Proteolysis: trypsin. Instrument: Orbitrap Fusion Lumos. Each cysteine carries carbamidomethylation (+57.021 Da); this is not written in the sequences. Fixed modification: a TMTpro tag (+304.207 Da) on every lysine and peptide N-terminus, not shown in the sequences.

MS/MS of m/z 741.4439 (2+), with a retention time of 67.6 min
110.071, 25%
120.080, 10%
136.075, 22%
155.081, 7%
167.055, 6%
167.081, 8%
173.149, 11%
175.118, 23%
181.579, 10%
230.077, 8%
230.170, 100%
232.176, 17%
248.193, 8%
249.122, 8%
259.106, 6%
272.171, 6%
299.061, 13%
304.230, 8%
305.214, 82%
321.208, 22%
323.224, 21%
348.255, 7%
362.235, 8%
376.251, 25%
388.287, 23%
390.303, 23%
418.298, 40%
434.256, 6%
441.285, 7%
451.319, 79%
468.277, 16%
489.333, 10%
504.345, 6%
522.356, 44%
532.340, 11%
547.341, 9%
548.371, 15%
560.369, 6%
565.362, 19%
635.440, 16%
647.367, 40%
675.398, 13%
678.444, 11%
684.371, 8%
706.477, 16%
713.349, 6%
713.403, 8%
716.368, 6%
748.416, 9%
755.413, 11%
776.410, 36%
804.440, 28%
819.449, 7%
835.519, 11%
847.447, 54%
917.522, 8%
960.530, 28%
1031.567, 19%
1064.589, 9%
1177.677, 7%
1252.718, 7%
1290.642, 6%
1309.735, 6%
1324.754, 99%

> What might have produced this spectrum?
LNDEAIAK
Posterior probability: 0.99

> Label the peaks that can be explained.
305.214  cleaved tag
390.303  a(1)
418.298  b(1)
451.319  y(1)
504.345  a(2)
522.356  y(2)
532.340  b(2)
635.440  y(3)
647.367  b(3)
706.477  y(4)
748.416  a(4)
776.410  b(4)
819.449  a(5)
835.519  y(5)
847.447  b(5)
960.530  b(6)
1031.567  b(7)
1064.589  y(7)
Probable co-eluting peptide: LEGAEINK [z=2] - b(2) 547.341, y(2) 565.362, b(4) 675.398, y(3) 678.444, b(5) 804.440, b(6) 917.522